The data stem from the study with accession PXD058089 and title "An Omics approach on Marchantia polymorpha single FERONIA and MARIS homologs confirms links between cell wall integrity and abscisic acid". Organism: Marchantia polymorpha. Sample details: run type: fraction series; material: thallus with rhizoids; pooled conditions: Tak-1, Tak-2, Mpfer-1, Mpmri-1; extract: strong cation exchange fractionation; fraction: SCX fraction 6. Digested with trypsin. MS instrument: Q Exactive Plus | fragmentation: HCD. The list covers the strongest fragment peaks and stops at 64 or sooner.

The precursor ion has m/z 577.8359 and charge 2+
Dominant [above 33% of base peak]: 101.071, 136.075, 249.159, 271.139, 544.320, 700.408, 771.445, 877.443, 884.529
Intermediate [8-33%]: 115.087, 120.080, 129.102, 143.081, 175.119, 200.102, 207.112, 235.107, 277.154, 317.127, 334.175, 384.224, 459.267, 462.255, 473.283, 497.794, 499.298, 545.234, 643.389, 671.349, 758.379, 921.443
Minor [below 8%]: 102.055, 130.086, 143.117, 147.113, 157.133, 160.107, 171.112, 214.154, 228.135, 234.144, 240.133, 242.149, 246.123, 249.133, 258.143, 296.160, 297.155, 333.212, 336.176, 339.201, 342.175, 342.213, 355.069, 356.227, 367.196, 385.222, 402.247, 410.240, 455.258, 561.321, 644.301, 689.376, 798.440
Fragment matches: {"imm Q": 101.07, "a2": 115.09, "b2": 143.08, "y1": 175.12, "internal-AGV": 228.14, "internal-IAG": 242.15, "b3": 271.14, "a4": 356.23, "b4-NH3": 367.20, "b4": 384.22, "y3-NH3": 385.22, "y3": 402.25, "b5": 455.26, "y4": 473.28, "y5": 544.32, "y6": 643.39, "y7": 700.41, "y8": 771.45, "y9": 884.53}
Proposed sequence: AAQIAGVAANLR 99%
PTMs: none | Chemical formula: C49H87N17O15 | Share of listed intensity explained: 46% | Observed mass: 1153.657 Da | Order not fixed by the main ion series: N10-L11
Another precursor seems to contribute: SFYSPDLGNR, charge 2, m/z 578.28; its peaks: b2 235.11, y4 459.27, y6 671.35, y7 758.38, y8 921.44